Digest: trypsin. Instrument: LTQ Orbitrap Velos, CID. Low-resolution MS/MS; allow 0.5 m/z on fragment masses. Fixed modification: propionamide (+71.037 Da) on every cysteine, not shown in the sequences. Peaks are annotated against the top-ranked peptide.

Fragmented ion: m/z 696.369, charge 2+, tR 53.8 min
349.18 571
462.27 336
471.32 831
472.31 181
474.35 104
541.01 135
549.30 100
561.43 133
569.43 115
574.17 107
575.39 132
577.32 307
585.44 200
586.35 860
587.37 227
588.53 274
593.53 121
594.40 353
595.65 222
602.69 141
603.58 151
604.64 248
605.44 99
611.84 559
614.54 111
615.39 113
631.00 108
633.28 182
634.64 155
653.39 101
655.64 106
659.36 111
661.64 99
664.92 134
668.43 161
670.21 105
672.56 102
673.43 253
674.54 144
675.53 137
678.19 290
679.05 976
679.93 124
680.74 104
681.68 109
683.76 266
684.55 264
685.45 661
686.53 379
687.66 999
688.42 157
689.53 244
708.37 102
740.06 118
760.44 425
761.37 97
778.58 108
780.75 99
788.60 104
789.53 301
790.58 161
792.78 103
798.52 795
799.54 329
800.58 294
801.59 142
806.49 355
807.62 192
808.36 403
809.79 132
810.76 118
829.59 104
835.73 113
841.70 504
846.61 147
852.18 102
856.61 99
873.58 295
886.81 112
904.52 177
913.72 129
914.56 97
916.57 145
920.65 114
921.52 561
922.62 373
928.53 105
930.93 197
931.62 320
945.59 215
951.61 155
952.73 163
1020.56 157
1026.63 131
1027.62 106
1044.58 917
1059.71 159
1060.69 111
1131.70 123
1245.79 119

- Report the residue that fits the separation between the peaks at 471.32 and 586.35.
  The step is 115.03; aspartate (D) has residue mass 115.03 and matches it.

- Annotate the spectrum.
  471.32 is y4 | 586.35 is y5 | 685.45 is y6 | 798.52 is y7 | 945.59 is y8 | 1059.71 is y9 | 806.49 is b7 | 921.52 is b8 | 668.43 is y6-NH3 | 928.53 is y8-NH3 | 577.32 is b5-NH3 | 904.52 is b8-NH3 | 594.40 is b5 or y10++ | 687.66 is prec-H2O++ | 472.31 is y4 13C | 587.37 is y5 13C | 686.53 is y6 13C | 799.54 is y7 13C | 807.62 is b7 13C | 922.62 is b8 13C | 1060.69 is y9 13C

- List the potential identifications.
  FGQNFLVDPNIK
Assignment confidence: almost certain, 99%